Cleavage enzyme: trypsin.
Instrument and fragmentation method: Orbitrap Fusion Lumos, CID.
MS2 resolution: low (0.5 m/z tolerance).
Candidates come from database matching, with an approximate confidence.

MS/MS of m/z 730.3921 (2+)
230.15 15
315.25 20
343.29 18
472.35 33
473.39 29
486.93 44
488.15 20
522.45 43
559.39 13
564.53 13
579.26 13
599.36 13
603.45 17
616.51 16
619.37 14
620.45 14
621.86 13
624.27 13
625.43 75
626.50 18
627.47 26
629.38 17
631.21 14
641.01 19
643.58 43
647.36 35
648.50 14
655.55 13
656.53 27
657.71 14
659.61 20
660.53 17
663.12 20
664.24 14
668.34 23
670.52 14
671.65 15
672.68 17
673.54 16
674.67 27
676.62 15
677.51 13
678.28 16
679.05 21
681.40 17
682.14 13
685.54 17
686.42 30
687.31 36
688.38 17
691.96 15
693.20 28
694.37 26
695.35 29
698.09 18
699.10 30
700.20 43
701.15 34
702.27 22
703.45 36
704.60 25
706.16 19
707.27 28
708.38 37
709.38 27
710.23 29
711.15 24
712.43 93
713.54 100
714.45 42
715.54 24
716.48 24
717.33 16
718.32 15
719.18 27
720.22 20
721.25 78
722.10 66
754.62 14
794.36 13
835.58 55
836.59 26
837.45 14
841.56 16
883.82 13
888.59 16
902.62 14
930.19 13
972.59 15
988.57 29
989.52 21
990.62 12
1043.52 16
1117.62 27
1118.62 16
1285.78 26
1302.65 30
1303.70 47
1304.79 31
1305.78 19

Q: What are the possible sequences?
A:
1. [+229.1629]-LESFEHALER 99%

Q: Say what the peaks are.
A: precursor-H2O 2+ at 721.25; y(5) at 625.43; b(5) at 835.58; b(6) 2+ at 486.93; b(9) 2+ at 643.58; b(7) 2+ at 522.45; b(2) at 472.35; y(8) at 988.57; y(9) at 1117.62; b(5) iso1 at 836.59; b(9) at 1285.78; y(8) iso1 at 989.52; a(1) at 315.25; b(1) at 343.29; y(5) iso1 at 626.50; y(9) iso1 at 1118.62; b(7) at 1043.52; b(6) at 972.59; y(6) at 754.62; b(3) at 559.39

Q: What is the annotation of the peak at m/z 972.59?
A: For m/z 972.59, the assignment is b(6): the first 6 residues (LESFEH), charge 1+.